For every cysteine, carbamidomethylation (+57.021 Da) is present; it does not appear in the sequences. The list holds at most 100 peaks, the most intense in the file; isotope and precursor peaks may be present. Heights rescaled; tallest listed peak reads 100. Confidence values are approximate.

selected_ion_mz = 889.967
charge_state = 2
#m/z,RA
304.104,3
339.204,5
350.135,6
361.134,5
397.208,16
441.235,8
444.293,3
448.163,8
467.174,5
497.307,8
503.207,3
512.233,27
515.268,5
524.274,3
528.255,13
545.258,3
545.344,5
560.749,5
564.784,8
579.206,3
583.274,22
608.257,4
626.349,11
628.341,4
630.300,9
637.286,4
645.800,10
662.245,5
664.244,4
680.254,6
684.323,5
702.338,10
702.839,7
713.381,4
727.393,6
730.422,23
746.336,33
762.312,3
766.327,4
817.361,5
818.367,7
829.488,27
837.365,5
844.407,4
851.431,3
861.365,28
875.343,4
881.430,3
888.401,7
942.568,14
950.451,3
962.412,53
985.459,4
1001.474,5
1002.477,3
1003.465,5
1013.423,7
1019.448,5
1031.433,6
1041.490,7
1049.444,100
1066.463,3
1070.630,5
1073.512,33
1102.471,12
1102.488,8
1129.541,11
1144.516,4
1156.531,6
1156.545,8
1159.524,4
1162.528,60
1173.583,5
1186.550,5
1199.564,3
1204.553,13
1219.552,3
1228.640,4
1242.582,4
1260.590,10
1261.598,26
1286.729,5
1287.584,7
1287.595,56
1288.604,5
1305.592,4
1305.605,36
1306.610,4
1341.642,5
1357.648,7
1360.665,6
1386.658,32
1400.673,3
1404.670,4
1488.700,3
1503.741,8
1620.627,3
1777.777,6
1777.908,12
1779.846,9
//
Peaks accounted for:
444.29 y4
545.34 y5 +T
730.42 y7 +GQ
829.49 y8 +V
942.57 y9 +I
1070.63 y10 +Q
608.26 b5
837.37 b7 +TQ
950.45 b8 +I
Candidate: DTYLDTQIVGQTGVIR (prob. 90%)
Formula: C77H127N21O27; Bonds covered: 7 of 15; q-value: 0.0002; Observed mass: 1777.919 Da; Order not fixed by the main ion series: D1-D5, G10-Q11, G13-R16

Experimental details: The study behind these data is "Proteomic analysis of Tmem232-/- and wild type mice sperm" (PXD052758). organism=Mus musculus. The sample: material: sperm from caudal epididymis; time: 8 weeks old; multiplexed genotypes: Tmem232 knockout and wild type. The protease used was trypsin. The instrument was timsTOF Pro. Multiply charged fragments may be listed at their singly charged m/z, since the data were charge-deconvoluted.